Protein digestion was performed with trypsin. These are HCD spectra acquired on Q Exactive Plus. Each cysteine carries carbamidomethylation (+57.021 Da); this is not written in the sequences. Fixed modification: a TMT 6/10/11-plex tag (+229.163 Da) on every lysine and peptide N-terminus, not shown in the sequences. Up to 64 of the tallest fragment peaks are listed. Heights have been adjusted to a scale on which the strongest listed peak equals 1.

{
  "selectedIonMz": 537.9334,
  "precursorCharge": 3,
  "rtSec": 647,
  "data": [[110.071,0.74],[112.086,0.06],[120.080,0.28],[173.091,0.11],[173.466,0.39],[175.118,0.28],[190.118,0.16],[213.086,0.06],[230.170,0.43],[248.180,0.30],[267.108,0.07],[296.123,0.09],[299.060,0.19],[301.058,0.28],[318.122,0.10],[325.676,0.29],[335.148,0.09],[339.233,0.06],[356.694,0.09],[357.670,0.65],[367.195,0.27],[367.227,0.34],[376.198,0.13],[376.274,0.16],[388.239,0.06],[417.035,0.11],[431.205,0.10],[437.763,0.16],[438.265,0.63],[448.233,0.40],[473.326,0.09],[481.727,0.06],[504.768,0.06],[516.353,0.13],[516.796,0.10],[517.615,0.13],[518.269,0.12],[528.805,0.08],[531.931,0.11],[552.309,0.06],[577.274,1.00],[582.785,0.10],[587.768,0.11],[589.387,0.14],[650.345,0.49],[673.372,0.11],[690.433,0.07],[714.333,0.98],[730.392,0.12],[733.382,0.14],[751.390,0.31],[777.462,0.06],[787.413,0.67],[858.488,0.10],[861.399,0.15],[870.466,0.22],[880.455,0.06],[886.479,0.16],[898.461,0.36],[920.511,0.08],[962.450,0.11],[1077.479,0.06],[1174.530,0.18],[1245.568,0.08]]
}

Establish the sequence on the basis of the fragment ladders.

At charge 3+, a precursor m/z of 537.9334 gives a neutral mass of 1610.778 Da.

The y-ion series, read from the C-terminus, with a start of 19.018 (water plus a proton):
y1 175.118: +156.100 = R
y2 335.148: +160.030 = C(+57.02)
y3 448.233: +113.085 = L/I
y4 577.274: +129.041 = E
y5 714.333: +137.059 = H
y6 861.399: +147.066 = F
y7 962.450: +101.051 = T
y8 1077.479: +115.029 = D
y9 1174.530: +97.051 = P
y10 1245.568: +71.038 = A
Gap between the last y ion and the whole peptide (MH+): 366.22 = H with the terminal +229.16

b ladder, read from the N-terminal end, beginning with a proton (1.007):
b1 367.227: +366.220 = H with the terminal +229.16
b2 438.265: +71.038 = A
b4 650.345: +212.080 = a gap consistent with D + P
b5 751.390: +101.045 = T
b6 898.461: +147.071 = F

The spectrum matches HAPDTFHEICR, whose calculated mass is 1610.783 Da. The masses do not tell L from I, so that choice is not read from the ladders.

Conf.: 99%
What each peak is: imm(H) at 110.071; imm(R-NH3) at 112.086; imm(F) at 120.080; y(1) at 175.118; int PD at 213.086; cleaved tag at 230.170; int HE at 267.108; y(2)-NH3 at 318.122; b(4)(2+) at 325.676; y(2) at 335.148; a(1) at 339.233; y(5)(2+) at 357.670; b(5)-H2O(2+) at 367.195; b(1) at 367.227; b(5)(2+) at 376.198; y(6)(2+) at 431.205; b(2) at 438.265; y(3) at 448.233; y(7)(2+) at 481.727; parent-H2O(3+) at 531.931; y(4) at 577.274; b(8)(2+) at 582.785; y(9)(2+) at 587.768; b(4) at 650.345; y(5) at 714.333; b(5)-H2O at 733.382; b(5) at 751.390; y(6) at 861.399; a(6) at 870.466; b(6)-H2O at 880.455; b(6) at 898.461; y(7) at 962.450; y(8) at 1077.479; y(9) at 1174.530; y(10) at 1245.568